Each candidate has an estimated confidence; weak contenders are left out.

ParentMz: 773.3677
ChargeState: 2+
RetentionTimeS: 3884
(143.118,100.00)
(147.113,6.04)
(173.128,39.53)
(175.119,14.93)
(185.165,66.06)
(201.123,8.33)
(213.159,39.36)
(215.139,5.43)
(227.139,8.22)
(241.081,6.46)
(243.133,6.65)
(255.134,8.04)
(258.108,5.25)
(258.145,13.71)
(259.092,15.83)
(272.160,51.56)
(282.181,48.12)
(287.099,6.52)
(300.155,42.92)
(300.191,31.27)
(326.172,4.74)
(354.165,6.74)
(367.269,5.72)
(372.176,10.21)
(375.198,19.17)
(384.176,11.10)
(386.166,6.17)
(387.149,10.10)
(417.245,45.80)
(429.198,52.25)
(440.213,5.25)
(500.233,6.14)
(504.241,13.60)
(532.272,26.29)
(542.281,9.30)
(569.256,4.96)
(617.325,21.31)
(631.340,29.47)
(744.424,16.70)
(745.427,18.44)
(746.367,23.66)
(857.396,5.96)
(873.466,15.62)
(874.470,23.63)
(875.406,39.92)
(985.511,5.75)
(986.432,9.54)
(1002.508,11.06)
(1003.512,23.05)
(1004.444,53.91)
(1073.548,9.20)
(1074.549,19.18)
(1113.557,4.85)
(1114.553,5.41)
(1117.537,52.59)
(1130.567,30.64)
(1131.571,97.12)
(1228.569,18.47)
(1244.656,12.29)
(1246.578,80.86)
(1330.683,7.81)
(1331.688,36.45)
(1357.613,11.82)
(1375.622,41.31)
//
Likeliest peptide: (cam)-IEELEEEIEAER
Reliability: weak, 45%
Other contenders: (cam)-IEELEEELEAER - weak, 45%
Leucine and isoleucine cannot be told apart here.
Assigned peaks, assuming the first: 175.119 is y1, 375.198 is y3, 504.241 is y4, 617.325 is y5, 746.367 is y6, 875.406 is y7, 1004.444 is y8, 1117.537 is y9, 1246.578 is y10, 1375.622 is y11, 300.155 is b2, 429.198 is b3, 542.281 is b4, 857.396 is y7-H2O, 986.432 is y8-H2O, 1228.569 is y10-H2O, 1357.613 is y11-H2O, 143.118 is a1, 272.160 is a2, 215.139 is int EL-CO, 241.081 is int EE-H2O, 243.133 is int EL, 259.092 is int EE, 354.165 is int EEL-H2O, 372.176 is int EEL

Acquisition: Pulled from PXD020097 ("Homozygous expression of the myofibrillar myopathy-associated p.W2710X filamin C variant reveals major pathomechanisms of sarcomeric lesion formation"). Source organism: Mus musculus. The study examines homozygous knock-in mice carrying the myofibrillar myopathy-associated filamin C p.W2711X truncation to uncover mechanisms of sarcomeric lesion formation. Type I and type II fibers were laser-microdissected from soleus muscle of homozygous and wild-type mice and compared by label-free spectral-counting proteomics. Experimental condition: material: soleus muscle fiber sarcoplasm, laser-microdissected; extract: tryptic digest. enzyme=trypsin. Tandem mass spectra were obtained on Q Exactive.